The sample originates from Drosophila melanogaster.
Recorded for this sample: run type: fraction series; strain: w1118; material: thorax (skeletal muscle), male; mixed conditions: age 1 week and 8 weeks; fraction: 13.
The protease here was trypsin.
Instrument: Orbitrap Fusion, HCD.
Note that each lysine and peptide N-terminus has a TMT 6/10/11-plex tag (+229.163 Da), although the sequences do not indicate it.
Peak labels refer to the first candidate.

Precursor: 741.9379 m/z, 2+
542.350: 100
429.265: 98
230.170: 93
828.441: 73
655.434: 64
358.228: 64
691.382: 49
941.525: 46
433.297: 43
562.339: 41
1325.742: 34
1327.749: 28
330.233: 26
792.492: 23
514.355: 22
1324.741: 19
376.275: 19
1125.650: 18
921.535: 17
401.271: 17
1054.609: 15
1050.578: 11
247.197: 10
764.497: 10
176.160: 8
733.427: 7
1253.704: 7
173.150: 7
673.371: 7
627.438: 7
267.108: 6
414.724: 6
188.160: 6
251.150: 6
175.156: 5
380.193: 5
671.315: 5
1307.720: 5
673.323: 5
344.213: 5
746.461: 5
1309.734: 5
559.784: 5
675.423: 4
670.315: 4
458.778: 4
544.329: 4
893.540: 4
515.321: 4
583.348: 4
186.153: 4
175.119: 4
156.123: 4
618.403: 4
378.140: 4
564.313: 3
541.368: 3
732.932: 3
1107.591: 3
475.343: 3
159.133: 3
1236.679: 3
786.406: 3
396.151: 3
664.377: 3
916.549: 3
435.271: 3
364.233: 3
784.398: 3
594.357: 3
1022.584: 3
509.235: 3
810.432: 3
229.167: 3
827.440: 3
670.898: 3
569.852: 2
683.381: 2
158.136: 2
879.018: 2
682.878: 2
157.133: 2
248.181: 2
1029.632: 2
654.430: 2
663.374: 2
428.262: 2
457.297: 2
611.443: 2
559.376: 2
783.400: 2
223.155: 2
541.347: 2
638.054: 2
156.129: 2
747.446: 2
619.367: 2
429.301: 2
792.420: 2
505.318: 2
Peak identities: int(LH-28) = 223.155, intact tag = 230.170, int(LH) = 251.150, int(HE) = 267.108, a1 = 330.233, b1 = 358.228, int(ILH) = 364.233, y1 = 376.275, int(HEE-18) = 378.140, int(LHE) = 380.193, int(HEE) = 396.151, a2 = 401.271, y5^2+ = 414.724, b2 = 429.265, y2 = 433.297, int(AILH) = 435.271, int(LHEE) = 509.235, a3 = 514.355, b3 = 542.350, y3-18 = 544.329, y3 = 562.339, a4 = 627.438, b4 = 655.434, y4-18 = 673.371, y4 = 691.382, precursor-18^2+ = 732.932, precursor-17^2+ = 733.427, a5 = 764.497, b5 = 792.492, y5-18 = 810.432, y5 = 828.441, a6 = 893.540, b6 = 921.535, y6 = 941.525, a7 = 1022.584, b7 = 1050.578, y7 = 1054.609, b8 = 1107.591, y8 = 1125.650
Potential peptides:
1) QAILHEEGK: 0.99
Modifications: only the fixed ones; Chemical formula: C60[13C]8H113N15[15N]2O19; Monoisotopic mass: 1481.8608 Da; Precursor error: +0.3 ppm; Bonds covered: 8 of 8; Observed mass: 1481.861 Da; Residues whose order the peaks leave open: none